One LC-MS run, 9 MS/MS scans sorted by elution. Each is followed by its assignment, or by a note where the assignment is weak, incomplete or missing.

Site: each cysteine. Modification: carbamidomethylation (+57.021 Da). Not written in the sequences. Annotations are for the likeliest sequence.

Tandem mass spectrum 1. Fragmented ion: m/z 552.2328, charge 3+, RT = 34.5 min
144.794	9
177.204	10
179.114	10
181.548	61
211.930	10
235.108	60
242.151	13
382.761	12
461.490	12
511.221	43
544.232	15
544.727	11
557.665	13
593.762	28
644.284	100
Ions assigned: nothing assigned
First choice: none found

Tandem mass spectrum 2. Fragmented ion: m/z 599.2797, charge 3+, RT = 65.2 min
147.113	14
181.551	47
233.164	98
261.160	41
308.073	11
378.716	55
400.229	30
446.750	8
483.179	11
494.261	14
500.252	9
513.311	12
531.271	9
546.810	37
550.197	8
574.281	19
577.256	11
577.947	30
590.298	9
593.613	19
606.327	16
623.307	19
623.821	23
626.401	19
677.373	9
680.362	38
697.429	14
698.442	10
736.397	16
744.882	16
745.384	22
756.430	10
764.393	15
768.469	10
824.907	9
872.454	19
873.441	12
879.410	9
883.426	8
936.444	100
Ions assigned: 378.716 = y7(2+); 680.362 = y12(2+); 577.947 = prec-CH4SO(3+); 623.821 = y11(2+); 745.384 = y13(2+) iso1; 574.281 = y10(2+); 593.613 = prec-NH3(3+); 744.882 = y13(2+); 147.113 = y1; 308.073 = b2; 756.430 = y7; 531.271 = y5; 824.907 = y14(2+); 550.197 = b4
First choice: M[Oxidation]CEIVFEDPKTPGEK
Match confidence: 0.99
Other candidates: none close
Elemental formula: C77H122N18O27S2
Calculated mass: 1794.8168 Da
Backbone bonds with an ion: 8 of 14

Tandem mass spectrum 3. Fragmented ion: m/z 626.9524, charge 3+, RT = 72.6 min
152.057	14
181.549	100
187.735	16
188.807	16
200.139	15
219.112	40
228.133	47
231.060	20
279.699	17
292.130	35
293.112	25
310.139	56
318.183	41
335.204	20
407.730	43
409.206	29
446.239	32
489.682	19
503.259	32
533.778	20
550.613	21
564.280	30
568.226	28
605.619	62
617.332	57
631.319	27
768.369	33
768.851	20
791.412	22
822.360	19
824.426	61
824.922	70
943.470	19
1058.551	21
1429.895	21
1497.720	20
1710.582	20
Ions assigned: 605.619 = prec-CH4SO(3+); 768.369 = y12(2+); 503.259 = y4; 568.226 = b9(2+); 631.319 = y5; 231.060 = b2
First choice: DDIQRAECM[Oxidation]LQQAER
Match confidence: 0.90
Other candidates: none close
Elemental formula: C73H123N25O29S2
Calculated mass: 1877.8360 Da
Backbone bonds with an ion: 5 of 14

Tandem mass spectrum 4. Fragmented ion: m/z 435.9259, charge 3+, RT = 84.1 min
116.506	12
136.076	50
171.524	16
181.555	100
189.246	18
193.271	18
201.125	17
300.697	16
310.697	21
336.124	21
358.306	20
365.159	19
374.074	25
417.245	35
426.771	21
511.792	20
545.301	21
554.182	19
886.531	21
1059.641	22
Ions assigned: 417.245 = y3; 545.301 = y4; 511.792 = y8(2+)
First choice: LGLHQVLQELR
Match confidence: 0.85
Other candidates: none close
Elemental formula: C58H100N18O16
Calculated mass: 1304.7565 Da
Backbone bonds with an ion: 3 of 10

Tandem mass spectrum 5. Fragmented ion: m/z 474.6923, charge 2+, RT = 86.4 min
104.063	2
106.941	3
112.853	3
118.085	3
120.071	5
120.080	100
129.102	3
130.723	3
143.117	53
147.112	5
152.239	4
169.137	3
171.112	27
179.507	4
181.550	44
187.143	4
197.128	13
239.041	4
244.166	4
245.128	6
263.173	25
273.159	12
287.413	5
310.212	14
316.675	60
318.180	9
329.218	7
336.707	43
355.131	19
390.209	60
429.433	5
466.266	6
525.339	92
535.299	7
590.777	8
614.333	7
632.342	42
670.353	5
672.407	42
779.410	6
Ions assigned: nothing assigned
First choice: unidentified

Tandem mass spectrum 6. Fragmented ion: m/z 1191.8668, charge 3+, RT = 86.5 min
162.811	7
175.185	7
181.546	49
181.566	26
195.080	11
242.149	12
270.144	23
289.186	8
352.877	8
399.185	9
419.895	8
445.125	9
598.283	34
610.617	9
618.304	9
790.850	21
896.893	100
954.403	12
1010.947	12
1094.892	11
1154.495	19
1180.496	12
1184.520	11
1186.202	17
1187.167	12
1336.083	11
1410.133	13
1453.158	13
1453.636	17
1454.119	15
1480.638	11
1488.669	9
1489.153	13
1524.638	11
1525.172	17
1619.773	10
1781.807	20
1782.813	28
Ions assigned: 896.893 = y17(2+); 598.283 = b6; 1782.813 = b18 iso1; 270.144 = b3; 790.850 = y15(2+); 1781.807 = b18; 1186.202 = prec-NH3(3+); 1010.947 = y19(2+); 954.403 = y18(2+); 242.149 = a3; 1336.083 = y26(2+); 1488.669 = y29(2+); 399.185 = b4; 618.304 = y6; 289.186 = y3
First choice: [Acetyl]-AGVEQAASFGGHLNGDLDPDDREEGTSSTAEEAAK
Match confidence: 0.90
Other candidates: none close
Elemental formula: C146H225N43O62
Calculated mass: 3572.5775 Da
Backbone bonds with an ion: 10 of 34

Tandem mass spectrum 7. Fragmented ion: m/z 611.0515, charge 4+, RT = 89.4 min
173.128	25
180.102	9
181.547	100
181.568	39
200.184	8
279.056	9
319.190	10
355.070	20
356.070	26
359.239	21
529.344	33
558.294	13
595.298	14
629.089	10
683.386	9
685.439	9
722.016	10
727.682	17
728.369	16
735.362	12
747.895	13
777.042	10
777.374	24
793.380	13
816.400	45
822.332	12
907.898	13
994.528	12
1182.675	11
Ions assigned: 529.344 = y5; 359.239 = y3; 727.682 = y19(3+); 747.895 = y13(2+); 822.332 = b13(2+); 685.439 = y7; 683.386 = y12(2+)
First choice: LM[Oxidation]ESHGFEEYM[Oxidation]KELGVGLALR
Match confidence: 0.90
Other candidates: none close
Elemental formula: C107H169N27O34S2
Calculated mass: 2440.1767 Da
Backbone bonds with an ion: 7 of 20

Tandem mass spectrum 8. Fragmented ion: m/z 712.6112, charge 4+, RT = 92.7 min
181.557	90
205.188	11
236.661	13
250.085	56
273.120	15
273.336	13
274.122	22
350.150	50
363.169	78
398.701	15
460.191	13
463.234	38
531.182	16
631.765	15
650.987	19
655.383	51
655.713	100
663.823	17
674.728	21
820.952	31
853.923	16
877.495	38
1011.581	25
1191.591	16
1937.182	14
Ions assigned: nothing assigned
First choice: unknown

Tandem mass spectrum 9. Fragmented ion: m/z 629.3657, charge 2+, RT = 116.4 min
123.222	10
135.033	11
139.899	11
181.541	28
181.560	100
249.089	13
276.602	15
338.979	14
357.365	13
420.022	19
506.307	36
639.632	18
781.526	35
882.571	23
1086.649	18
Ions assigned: 506.307 = y9-H2O(2+); 781.526 = y7; 882.571 = y8
First choice: DIM[Oxidation]TPLVALLR
Match confidence: 0.60
Other candidates: none close

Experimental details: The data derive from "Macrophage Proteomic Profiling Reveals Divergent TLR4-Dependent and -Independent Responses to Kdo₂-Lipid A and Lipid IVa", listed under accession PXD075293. The sample was obtained from Mus musculus. Immortalized mouse bone-marrow-derived macrophages were stimulated with hexa-acylated Kdo2-lipid A or tetra-acylated lipid IVa extracellularly, by transfection, or by Pam3CSK4 priming followed by transfection (non-canonical inflammasome stimulation), and profiled by label-free proteomics. These runs are a pilot comparing acyloxyacyl hydrolase (AOAH) knockout and wild-type macrophages under double stimulation with Kdo2-lipid A. Protein digestion was performed with trypsin. The peptide ions were fragmented by HCD; the mass spectrometer was LTQ Orbitrap Elite.